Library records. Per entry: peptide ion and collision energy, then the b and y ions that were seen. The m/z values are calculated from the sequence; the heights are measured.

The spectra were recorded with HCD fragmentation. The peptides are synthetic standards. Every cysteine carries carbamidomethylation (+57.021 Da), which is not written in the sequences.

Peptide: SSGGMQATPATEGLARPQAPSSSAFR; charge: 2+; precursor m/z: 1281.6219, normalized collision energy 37
	(175.119, 533) (y1)
	(289.114, 67) (b4)
	(322.187, 133) (y2)
	(420.155, 133) (b5)
	(567.289, 133) (y5)
	(619.250, 133) (b7)
	(722.886, 733) (y14++)
	(751.373, 400) (y7)
	(822.410, 200) (y8)
	(921.977, 400) (y18++)
	(950.469, 133) (y9)
	(972.500, 200) (y19++)
	(1008.019, 133) (y20++)
	(1047.522, 999) (y10)
	(1444.766, 67) (y14)
	(1515.722, 133) (b16)

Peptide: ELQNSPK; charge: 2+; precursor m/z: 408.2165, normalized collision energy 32
	(147.113, 839) (y1)
	(243.134, 107) (b2)
	(244.166, 999) (y2)
	(331.198, 626) (y3)
	(445.241, 666) (y4)
	(573.299, 733) (y5)
	(686.383, 93) (y6)

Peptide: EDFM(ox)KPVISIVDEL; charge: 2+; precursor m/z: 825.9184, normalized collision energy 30
	(132.102, 80) (y1)
	(245.077, 999) (b2)
	(261.145, 170) (y2)
	(376.171, 200) (y3)
	(392.145, 120) (b3)
	(475.240, 140) (y4)
	(488.744, 40) (b8++)
	(532.260, 200) (b9++)
	(539.181, 170) (b4)
	(588.324, 40) (y5)
	(588.802, 70) (b10++)
	(667.276, 100) (b5)
	(675.356, 40) (y6)
	(695.850, 70) (b12++)
	(863.397, 140) (b7)
	(976.481, 360) (b8)
	(1063.513, 300) (b9)
	(1176.597, 200) (b10)
	(1275.665, 140) (b11)
	(1390.692, 100) (b12)

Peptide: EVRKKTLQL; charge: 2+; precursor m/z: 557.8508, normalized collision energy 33
	(132.102, 43) (y1)
	(260.160, 282) (y2)
	(385.219, 87) (b3)
	(428.274, 282) (b7++)
	(474.292, 65) (y4)
	(492.303, 999) (b8++)
	(493.329, 413) (y8++)
	(513.314, 87) (b4)
	(602.387, 43) (y5)
	(641.409, 261) (b5)
	(742.457, 174) (b6)
	(855.541, 521) (b7)
	(983.600, 65) (b8)

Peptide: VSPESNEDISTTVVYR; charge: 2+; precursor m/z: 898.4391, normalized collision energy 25
	(175.119, 10) (y1)
	(338.182, 40) (y2)
	(413.203, 10) (b4)
	(437.251, 50) (y3)
	(536.319, 20) (y4)
	(637.367, 20) (y5)
	(738.414, 20) (y6)
	(743.321, 10) (b7)
	(805.389, 999) (y14++)
	(825.446, 130) (y7)
	(848.905, 90) (y15++)
	(938.531, 40) (y8)
	(971.432, 20) (b9)
	(1053.557, 60) (y9)
	(1182.600, 30) (y10)
	(1296.643, 40) (y11)
	(1383.675, 60) (y12)
	(1609.770, 10) (y14)

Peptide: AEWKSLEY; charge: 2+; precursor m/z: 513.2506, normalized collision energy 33
	(182.081, 999) (y1)
	(201.087, 260) (b2)
	(311.124, 30) (y2)
	(387.166, 40) (b3)
	(511.240, 20) (y4)
	(602.293, 60) (b5)
	(639.335, 130) (y5)
	(715.377, 40) (b6)
	(825.414, 250) (y6)
	(844.420, 60) (b7)

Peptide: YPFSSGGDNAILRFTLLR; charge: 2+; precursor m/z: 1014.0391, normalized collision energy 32
	(175.119, 549) (y1)
	(261.123, 150) (b2)
	(288.203, 50) (y2)
	(401.287, 40) (y3)
	(408.192, 90) (b3)
	(495.224, 40) (b4)
	(502.335, 50) (y4)
	(551.858, 20) (y9++)
	(582.256, 20) (b5)
	(608.880, 999) (y10++)
	(649.403, 100) (y5)
	(666.393, 20) (y11++)
	(694.904, 20) (y12++)
	(723.415, 50) (y13++)
	(766.931, 40) (y14++)
	(810.447, 100) (y15++)
	(811.326, 180) (b8)
	(813.899, 20) (b15++)
	(870.441, 20) (b16++)
	(883.981, 130) (y16++)
	(918.588, 20) (y7)
	(925.369, 30) (b9)
	(926.983, 20) (b17++)
	(932.507, 210) (y17++)
	(1109.490, 20) (b11)
	(1216.752, 180) (y10)
	(1222.574, 10) (b12)
	(1378.675, 40) (b13)
	(1619.886, 10) (y15)
	(1739.875, 20) (b16)
	(1852.959, 90) (b17)

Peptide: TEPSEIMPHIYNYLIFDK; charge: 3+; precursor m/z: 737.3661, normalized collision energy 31
	(147.113, 278) (y1)
	(231.098, 999) (b2)
	(262.140, 422) (y2)
	(409.208, 813) (y3)
	(522.292, 216) (y4)
	(635.376, 124) (y5)
	(663.348, 299) (y10++)
	(711.874, 855) (y11++)
	(777.395, 278) (y12++)
	(798.440, 124) (y6)
	(833.937, 154) (y13++)
	(898.458, 278) (y14++)
	(901.445, 154) (b15++)
	(912.483, 237) (y7)
	(941.974, 639) (y15++)
	(990.500, 700) (y16++)
	(1075.546, 587) (y8)
	(1188.630, 288) (y9)
	(1325.689, 72) (y10)
	(1422.742, 680) (y11)
	(1553.782, 72) (y12)

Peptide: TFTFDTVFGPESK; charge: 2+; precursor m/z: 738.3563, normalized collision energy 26
	(147.113, 170) (y1)
	(234.145, 160) (y2)
	(249.123, 999) (b2)
	(350.171, 400) (b3)
	(460.240, 260) (y4)
	(517.262, 390) (y5)
	(664.330, 819) (y6)
	(763.398, 150) (y7)
	(864.446, 210) (y8)
	(979.473, 390) (y9)
	(1126.542, 240) (y10)
	(1227.589, 340) (y11)

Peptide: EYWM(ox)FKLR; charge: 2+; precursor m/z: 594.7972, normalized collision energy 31
	(175.119, 390) (y1)
	(288.203, 430) (y2)
	(293.113, 210) (b2)
	(355.705, 120) (y5++)
	(416.298, 440) (y3)
	(448.744, 809) (y6++)
	(479.193, 130) (b3)
	(530.276, 310) (y7++)
	(563.366, 999) (y4)
	(626.228, 60) (b4)
	(710.402, 749) (y5)
	(896.481, 719) (y6)
	(1014.475, 20) (b7)
	(1059.544, 20) (y7)

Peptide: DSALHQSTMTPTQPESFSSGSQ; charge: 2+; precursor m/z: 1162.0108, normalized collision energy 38
	(147.076, 779) (y1)
	(234.108, 390) (y2)
	(274.103, 150) (b3)
	(291.130, 200) (y3)
	(378.162, 100) (y4)
	(387.187, 80) (b4)
	(465.194, 230) (y5)
	(524.246, 939) (b5)
	(652.305, 999) (b6)
	(739.337, 440) (b7)
	(840.385, 240) (b8)
	(925.390, 370) (y9)
	(971.425, 270) (b9)
	(1072.473, 400) (b10)
	(1398.632, 90) (b13)